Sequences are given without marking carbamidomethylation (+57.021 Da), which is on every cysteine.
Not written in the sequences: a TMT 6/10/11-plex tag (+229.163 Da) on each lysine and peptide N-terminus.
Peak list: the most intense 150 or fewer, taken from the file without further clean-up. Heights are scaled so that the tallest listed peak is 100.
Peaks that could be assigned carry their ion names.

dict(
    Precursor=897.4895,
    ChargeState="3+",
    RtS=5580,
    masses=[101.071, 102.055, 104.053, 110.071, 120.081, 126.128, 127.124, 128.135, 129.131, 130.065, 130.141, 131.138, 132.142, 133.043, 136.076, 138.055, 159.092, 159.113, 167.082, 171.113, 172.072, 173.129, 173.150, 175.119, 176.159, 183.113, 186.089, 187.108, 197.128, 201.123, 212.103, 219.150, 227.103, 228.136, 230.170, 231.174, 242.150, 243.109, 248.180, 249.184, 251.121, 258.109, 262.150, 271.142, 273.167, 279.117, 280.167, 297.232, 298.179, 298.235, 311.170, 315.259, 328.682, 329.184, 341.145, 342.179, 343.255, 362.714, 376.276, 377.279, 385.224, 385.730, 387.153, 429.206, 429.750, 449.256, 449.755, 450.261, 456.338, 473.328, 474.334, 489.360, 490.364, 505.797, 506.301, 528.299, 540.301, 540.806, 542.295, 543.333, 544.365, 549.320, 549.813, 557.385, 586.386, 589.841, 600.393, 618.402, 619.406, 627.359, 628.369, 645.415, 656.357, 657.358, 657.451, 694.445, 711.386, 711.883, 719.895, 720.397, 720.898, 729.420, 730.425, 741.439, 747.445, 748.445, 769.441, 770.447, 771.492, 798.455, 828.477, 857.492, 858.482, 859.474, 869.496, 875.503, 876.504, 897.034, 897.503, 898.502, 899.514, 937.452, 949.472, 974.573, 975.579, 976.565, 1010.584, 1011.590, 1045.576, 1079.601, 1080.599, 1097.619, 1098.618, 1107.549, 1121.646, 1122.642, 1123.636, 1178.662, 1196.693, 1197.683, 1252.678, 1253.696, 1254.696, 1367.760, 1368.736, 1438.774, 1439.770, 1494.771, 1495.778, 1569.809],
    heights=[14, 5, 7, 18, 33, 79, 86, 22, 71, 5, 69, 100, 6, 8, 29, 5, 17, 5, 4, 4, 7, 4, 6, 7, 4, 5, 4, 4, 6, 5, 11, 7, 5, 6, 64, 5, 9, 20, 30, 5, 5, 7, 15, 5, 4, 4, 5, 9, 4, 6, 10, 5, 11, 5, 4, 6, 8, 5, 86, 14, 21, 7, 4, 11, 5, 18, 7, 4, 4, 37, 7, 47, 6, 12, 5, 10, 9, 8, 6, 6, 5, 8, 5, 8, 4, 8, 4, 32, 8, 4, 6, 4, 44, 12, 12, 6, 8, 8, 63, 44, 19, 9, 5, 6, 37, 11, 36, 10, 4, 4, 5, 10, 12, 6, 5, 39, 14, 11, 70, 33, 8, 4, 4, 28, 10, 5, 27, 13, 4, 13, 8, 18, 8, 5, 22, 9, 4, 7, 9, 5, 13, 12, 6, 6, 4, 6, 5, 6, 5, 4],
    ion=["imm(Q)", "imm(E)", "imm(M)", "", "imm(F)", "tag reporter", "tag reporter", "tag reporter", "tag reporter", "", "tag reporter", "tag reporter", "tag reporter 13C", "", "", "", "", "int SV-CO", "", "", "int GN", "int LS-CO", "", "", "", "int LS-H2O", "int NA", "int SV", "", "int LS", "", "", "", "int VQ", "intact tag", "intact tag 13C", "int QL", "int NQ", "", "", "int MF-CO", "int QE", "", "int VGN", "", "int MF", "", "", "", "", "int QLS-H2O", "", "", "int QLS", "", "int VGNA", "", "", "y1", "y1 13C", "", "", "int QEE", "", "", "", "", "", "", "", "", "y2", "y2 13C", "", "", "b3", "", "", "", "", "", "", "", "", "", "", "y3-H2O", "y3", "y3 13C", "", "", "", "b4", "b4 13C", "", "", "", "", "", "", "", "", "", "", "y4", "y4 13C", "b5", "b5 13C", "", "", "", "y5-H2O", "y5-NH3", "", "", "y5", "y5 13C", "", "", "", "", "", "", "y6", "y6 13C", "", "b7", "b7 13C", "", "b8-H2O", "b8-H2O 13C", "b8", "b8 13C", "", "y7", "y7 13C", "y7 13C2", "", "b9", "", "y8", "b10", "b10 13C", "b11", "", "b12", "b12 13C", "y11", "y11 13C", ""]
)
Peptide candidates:
1. PSNQLQLSVGNAMFVQEELK	0.99
Formula: C113[13C]8H198N28[15N]2O36S | Calculated monoisotopic mass: 2689.4515 Da | Cleavages seen: 16 of 19 | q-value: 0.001 | Observed mass: 2689.447 Da | Residues whose order the peaks leave open: P1-N3, Q6-L7

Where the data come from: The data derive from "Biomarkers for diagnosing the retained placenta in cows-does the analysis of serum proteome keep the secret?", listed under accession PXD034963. The biological source of the sample is Bos taurus. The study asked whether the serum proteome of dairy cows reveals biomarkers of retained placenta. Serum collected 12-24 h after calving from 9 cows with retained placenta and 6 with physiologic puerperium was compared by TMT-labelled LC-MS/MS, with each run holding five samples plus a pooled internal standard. Experimental condition: material: serum; time: 12-24 h after calving; mixed groups: retained placenta and physiologic puerperium samples plus pooled internal standard. The enzyme used for digestion was trypsin. The instrument was Q Exactive.